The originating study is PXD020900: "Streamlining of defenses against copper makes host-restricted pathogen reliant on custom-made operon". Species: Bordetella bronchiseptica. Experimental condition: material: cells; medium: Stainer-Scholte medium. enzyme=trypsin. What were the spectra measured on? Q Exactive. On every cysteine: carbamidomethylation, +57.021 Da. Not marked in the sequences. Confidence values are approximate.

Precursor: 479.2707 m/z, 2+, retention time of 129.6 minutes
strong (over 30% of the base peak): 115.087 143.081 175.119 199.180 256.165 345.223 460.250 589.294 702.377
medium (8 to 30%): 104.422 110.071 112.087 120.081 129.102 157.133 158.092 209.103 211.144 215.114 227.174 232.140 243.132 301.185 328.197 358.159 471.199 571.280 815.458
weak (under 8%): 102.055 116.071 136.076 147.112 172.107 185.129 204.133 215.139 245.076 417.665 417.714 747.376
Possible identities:
  AALLEDLGR (prob. 99%)
Modifications: none; Formula: C41H72N12O14; Monoisotopic mass: 956.5291 Da; Precursor mass error: -2.3 ppm; Matched intensity: 84%; Bond coverage: 7 of 8; Source protein: nicotinate-nucleotide diphosphorylase (carboxylating) (nadC, A0ABR4RHP8); Precursor neutral mass: 956.527 Da
Interpreted peaks: imm. E (102.055) | imm. R-17 (112.087) | a2 (115.087) | b2 (143.081) | AL-28 internal (157.133) | y1-17 (158.092) | y1 (175.119) | AL internal (185.129) | LL-28 internal (199.180) | y2-17 (215.114) | LE-28 internal (215.139) | LL internal (227.174) | y2 (232.140) | LE internal (243.132) | ED internal (245.076) | b3 (256.165) | y3-17 (328.197) | y3 (345.223) | LED internal (358.159) | y4 (460.250) | y5-18 (571.280) | y5 (589.294) | y6 (702.377) | y7 (815.458)